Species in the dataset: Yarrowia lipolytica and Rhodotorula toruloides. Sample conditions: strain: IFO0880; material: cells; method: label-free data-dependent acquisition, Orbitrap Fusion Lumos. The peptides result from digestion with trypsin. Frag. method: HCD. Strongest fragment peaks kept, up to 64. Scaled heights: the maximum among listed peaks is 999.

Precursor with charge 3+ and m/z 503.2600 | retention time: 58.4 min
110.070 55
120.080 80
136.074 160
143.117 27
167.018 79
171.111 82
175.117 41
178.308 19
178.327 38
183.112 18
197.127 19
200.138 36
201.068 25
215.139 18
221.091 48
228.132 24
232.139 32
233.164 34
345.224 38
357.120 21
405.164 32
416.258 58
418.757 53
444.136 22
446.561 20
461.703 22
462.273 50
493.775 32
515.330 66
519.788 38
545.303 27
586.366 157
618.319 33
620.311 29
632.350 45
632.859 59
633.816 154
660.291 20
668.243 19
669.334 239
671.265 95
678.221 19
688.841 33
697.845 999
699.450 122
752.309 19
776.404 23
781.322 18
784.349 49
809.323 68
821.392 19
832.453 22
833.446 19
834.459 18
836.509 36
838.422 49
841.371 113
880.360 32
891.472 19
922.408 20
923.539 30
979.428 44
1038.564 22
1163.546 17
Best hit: IGAC[+125.0477]DSHLAVALGR
Match probability: 99%
Runners-up: none
Calculated monoisotopic mass: 1506.7613 Da
Mass error: -2.1 ppm
Explained intensity: 64%
Bond coverage: 13 of 13
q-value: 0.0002
Observed mass: 1506.758 Da
Fragment annotation: 175.117 y1 +R; 232.139 y2 +G; 345.224 y3 +L; 416.258 y4 +A; 515.330 y5 +V; 586.366 y6 +A; 699.450 y7 +L; 836.509 y8 +H; 418.757 y8++; 923.539 y9 +S; 462.273 y9++; 1038.564 y10 +D; 519.788 y10++; 633.816 y11++ +C[+125.0477]; 669.334 y12++ +A; 446.561 y12+++; 697.845 y13++ +G; 171.111 b2 +IG; 809.323 b7; 405.164 b7++; 922.408 b8 +L; 461.703 b8++; 1163.546 b11 +AVA; 688.841 y13-H2O++; 143.117 a2; 781.322 a7; 357.120 GAC[+125.0477] internal; 110.070 imm H